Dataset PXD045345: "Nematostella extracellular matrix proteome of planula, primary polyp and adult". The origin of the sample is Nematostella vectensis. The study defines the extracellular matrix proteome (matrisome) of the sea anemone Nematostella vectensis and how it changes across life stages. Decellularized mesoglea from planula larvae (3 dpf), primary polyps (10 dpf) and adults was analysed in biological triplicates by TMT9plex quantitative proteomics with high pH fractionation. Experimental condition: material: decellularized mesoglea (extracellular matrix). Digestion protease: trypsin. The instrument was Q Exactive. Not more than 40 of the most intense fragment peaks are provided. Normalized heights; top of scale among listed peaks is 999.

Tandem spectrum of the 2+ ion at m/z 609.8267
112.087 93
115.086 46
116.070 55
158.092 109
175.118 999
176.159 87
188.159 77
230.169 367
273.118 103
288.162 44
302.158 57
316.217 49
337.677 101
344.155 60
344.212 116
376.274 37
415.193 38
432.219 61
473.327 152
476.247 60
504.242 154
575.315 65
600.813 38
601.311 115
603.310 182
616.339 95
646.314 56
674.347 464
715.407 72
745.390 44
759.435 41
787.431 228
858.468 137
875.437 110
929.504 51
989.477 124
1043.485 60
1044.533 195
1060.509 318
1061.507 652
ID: [TMT6plex]-NC[Carbamidomethyl]VAIAADR
Conf.: very strong
Molecular formula: C47[13C]4H88N15[15N]O16S
Theoretical neutral mass: 1217.6389 Da
Error: -0.1 ppm
Bonds covered: 8 of 8
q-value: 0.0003
Taxon: Nematostella vectensis
Observed mass: 1217.639 Da
Residues the ladder does not order: none
Ion assignments:
175.118 y1
432.219 y4
616.339 y6
715.407 y7
875.437 y8
344.212 b1
504.242 b2
603.310 b3
674.347 b4
787.431 b5
858.468 b6
929.504 b7
1044.533 b8
158.092 y1-NH3
273.118 y2-NH3
344.155 y3-NH3
415.193 y4-NH3
316.217 a1
476.247 a2
575.315 a3
759.435 a5
600.813 parent-H2O²⁺
601.311 parent-NH3²⁺
112.087 Imm-R-NH3
230.169 tag ion